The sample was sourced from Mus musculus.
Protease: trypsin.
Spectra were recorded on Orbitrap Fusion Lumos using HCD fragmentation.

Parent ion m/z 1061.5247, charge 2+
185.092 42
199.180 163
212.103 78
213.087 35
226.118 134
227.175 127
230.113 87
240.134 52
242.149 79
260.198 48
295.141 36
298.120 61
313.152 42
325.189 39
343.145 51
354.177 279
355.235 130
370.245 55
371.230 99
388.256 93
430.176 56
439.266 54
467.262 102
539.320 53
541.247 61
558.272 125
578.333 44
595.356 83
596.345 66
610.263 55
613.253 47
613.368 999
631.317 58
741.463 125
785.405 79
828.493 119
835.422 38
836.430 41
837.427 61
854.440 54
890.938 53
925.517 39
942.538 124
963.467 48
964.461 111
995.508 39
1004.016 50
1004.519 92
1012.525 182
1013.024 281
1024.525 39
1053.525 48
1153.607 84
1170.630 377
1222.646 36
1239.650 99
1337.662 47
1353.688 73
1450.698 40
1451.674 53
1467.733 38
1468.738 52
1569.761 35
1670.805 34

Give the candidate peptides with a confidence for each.
* LLQTTNNS[Phospho]PMNSKPQQIK [0.99]

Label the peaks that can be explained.
mz,ion
613.368,y5
1170.630,y10
354.177,int. PQQ
199.180,a2
226.118,int. PQ
355.235,b3
227.175,b2
558.272,int. PMNSK
741.463,y6
942.538,y8
828.493,y7
467.262,int. PQQI
371.230,y3-NH3
1239.650,y11-H3PO4
388.256,y3
230.113,int. QT
1153.607,y10-NH3
242.149,int. LQ
212.103,int. QT-H2O
1353.688,y12-H3PO4
596.345,y5-NH3
430.176,int. PMNS
370.245,y3-H2O
854.440,b8-H3PO4
1451.674,y12
539.320,b5-H2O
1468.738,y13-H3PO4 M+1
343.145,int. PMN
260.198,y2
925.517,y8-NH3
1467.733,y13-H3PO4
835.422,y15-H3PO4^2